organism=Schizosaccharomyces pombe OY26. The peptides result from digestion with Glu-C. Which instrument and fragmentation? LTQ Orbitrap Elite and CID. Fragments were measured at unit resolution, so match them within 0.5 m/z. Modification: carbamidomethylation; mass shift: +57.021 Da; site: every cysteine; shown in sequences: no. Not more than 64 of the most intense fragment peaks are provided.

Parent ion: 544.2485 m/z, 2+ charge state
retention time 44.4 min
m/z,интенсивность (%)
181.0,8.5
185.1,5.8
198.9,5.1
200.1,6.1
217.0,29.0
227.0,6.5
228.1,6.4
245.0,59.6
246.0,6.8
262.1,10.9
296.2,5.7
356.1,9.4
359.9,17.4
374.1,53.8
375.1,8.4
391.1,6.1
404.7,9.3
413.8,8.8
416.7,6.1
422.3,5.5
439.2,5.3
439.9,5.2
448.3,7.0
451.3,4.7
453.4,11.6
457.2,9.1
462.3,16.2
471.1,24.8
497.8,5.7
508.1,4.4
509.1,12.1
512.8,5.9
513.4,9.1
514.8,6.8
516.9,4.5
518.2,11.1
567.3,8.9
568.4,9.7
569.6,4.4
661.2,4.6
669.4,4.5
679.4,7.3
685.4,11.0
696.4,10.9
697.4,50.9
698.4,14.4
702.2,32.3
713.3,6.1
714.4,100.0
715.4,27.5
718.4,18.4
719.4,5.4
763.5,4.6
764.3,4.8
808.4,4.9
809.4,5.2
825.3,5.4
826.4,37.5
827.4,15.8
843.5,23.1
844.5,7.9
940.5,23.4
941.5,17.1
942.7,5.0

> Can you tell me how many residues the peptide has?
Length: 9 residues.

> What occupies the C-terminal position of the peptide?
E, glutamate.

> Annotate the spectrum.
y6+ at 714.4, b2+ at 245.0, b3+ at 374.1, y6-NH3+ at 697.4, b7+ at 826.4, a2+ at 217.0, y6+ isotope at 715.4, b4+ at 471.1, b8+ at 940.5, y7+ at 843.5, b8+ isotope at 941.5, b7+ isotope at 827.4, y6-NH3+ isotope at 698.4, a6+ at 685.4, y6-H2O+ at 696.4, y2+ at 262.1, b3-H2O+ at 356.1, y7+ isotope at 844.5, b2-H2O+ at 227.0, b6+ at 713.3, y7++ at 422.3, y7-H2O+ at 825.3, b7-NH3+ at 809.4, b7-H2O+ at 808.4

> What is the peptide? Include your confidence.
DEEPKNLNE - 0.99